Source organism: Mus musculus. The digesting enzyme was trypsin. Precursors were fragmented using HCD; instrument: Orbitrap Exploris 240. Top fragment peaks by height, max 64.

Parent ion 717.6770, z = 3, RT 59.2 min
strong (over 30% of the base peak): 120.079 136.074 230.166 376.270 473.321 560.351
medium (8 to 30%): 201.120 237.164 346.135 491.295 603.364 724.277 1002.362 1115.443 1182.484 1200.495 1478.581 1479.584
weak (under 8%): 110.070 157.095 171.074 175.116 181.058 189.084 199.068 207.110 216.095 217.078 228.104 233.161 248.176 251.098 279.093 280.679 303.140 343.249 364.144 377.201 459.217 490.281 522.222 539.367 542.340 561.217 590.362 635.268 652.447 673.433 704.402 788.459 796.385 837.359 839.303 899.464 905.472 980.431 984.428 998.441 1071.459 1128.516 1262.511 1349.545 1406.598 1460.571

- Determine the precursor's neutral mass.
  M = (m/z − 1.00728) × 3 = 2150.009 Da.

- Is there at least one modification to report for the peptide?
  Yes. Mods: a TMT 6/10/11-plex tag on K16.

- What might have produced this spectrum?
  ESFLYRSDSDYDLSPK(+229.16)
Confidence: 0.99
Also possible: n/a

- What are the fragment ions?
    120.079 imm. F
  136.074 imm. Y
  189.084 a2
  199.068 b2-H2O
  201.120 internal-LS
  217.078 b2
  230.166 whole tag
  237.164 y2 2+
  251.098 internal-DY-CO
  279.093 internal-DY
  280.679 y3 2+
  346.135 b3-H2O
  364.144 b3
  376.270 y1
  459.217 b4-H2O
  473.321 y2
  522.222 internal-YRSD
  542.340 y3-H2O
  560.351 y3
  673.433 y4
  788.459 y5
  796.385 b6
  980.431 b8-H2O
  998.441 b8
  1182.484 b10-H2O
  1200.495 b10
  1460.571 b12-H2O
  1478.581 b12
  1479.584 b12 isotope

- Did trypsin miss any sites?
  1 skipped, after R6.

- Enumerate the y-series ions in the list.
  y1, y2, y3, y4 and y5.